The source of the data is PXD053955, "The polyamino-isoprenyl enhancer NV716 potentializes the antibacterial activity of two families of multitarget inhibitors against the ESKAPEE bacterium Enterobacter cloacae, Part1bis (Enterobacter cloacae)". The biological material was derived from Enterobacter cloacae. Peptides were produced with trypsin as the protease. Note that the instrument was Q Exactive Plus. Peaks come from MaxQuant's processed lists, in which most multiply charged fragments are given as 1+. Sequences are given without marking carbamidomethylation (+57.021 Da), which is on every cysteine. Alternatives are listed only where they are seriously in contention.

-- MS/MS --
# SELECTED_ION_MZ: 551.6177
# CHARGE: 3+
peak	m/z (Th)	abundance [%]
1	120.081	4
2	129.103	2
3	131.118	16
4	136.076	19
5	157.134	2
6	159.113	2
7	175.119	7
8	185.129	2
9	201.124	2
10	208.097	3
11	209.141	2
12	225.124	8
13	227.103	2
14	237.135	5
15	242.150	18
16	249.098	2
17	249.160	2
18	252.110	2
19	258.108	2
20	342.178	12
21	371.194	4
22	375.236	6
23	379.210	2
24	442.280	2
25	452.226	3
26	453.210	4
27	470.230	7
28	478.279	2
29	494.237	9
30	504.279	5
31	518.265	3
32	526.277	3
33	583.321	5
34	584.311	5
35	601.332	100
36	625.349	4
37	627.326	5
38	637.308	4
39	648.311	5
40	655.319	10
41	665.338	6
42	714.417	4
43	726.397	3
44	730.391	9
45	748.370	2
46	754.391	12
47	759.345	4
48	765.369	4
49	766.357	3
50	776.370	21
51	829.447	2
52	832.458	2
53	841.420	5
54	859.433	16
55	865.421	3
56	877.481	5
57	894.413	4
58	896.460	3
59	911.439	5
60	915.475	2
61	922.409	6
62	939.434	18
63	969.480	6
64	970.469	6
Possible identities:
1. LEHNPGQYIPESLR | 99%
PTMs: none; Formula: C73H113N21O23; Monoisotopic mass: 1651.8318 Da; Precursor mass error: -0.3 ppm; Backbone bonds with an ion: 8 of 13
Assignments: y1 175.119, y3 375.236, y4 504.279, y5 601.332, y6 714.417, y7 877.481, b4 494.237, b6 648.311, b7 776.370, b8 939.434, y5-H2O 583.321, y5-NH3 584.311, b2-H2O 225.124, b7-NH3 759.345, b8-NH3 922.409, a7 748.370, a8 911.439, int. SL 201.124, int. PE 227.103, int. HN 252.110, immonium Y 136.076